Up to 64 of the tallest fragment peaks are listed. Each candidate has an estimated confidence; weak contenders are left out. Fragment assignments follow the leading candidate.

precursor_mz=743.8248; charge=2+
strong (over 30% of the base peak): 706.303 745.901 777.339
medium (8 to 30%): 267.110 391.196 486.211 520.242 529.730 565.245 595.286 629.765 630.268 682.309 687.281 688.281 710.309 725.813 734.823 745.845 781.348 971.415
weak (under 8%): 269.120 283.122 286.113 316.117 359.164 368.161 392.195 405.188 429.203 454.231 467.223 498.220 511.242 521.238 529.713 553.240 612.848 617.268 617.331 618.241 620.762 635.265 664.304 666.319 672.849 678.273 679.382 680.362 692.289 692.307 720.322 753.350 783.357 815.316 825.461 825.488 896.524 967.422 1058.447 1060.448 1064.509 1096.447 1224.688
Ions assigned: 391.196 -> y3 +SER | 520.242 -> y4 +E | 635.265 -> y5 +D | 706.303 -> y6 +A | 777.339 -> y7 +A | 971.415 -> y8 +H(cam) | 486.211 -> y8^2 | 1058.447 -> y9 +S | 529.730 -> y9^2 | 565.245 -> y10^2 +A | 629.765 -> y11^2 +E | 687.281 -> y12^2 +D | 429.203 -> b4 | 710.309 -> b6 +SH(cam) | 781.348 -> b7 +A | 967.422 -> b9 +AD | 1096.447 -> b10 +E | 618.241 -> y5-NH3 | 688.281 -> y6-H2O | 620.762 -> y11-H2O^2 | 678.273 -> y12-H2O^2 | 498.220 -> b5-H2O | 692.307 -> b6-H2O | 753.350 -> a7 | 734.823 -> parent-H2O^2 | 630.268 -> y11^2 13C
Peptide: LDEASH(cam)AADESER
P(correct): 90%
Modified residues: carbamidomethylation on H6
Chemical formula: C58H91N19O27
Order not fixed by the main ion series: S11-R13

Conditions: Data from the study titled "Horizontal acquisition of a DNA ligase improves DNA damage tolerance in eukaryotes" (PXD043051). The biological source of the sample is Adineta vaga. Recorded for this sample: material: whole animal soluble protein extract. The peptides result from digestion with trypsin. Which instrument? timsTOF Pro.